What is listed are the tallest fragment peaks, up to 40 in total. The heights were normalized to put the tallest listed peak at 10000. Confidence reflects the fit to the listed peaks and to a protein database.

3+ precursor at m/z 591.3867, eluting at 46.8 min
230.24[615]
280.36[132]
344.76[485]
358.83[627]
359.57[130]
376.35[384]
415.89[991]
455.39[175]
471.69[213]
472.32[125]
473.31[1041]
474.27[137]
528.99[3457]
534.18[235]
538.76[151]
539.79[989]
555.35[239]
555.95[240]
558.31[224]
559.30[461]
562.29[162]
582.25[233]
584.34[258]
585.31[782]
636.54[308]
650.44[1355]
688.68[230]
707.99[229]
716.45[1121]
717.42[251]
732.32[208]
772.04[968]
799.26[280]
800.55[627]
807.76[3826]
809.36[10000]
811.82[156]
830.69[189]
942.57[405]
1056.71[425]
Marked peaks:
376.35: y1 +K[TMT6plex]
473.31: y2 +P
415.89: y3 2+ +K[TMT6plex]
1056.71: y5 +PE
528.99: y5 2+
716.45: b2 +[TMT6plex]-K[TMT6plex]E
358.83: b2 2+
942.57: b4 +PE
650.44: b5 2+ +K[TMT6plex]
584.34: y6-H2O 2+
474.27: y2 iso1
717.42: b2 iso1
Candidate: [TMT6plex]-K[TMT6plex]EPEK[TMT6plex]PK[TMT6plex]
How sure: confident, 98%
Mods: a TMT 6/10/11-plex tag on the N-terminus, a TMT 6/10/11-plex tag on K1, a TMT 6/10/11-plex tag on K5 and a TMT 6/10/11-plex tag on K7 | Precursor error: +0.2 ppm | Explained intensity: 32% | Backbone bonds with an ion: 4 of 6 | Protein match: 60S acidic ribosomal protein P0 (PAPYR_723, A0ABQ8UW67) | Organism: Paratrimastix pyriformis | Order taken from the database: K1-E2, P3-E4

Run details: Source species: Paratrimastix pyriformis. Digestion: trypsin. Fragmentation: CID; instrument: Orbitrap Fusion. Low-resolution MS/MS; allow 0.5 m/z on fragment masses.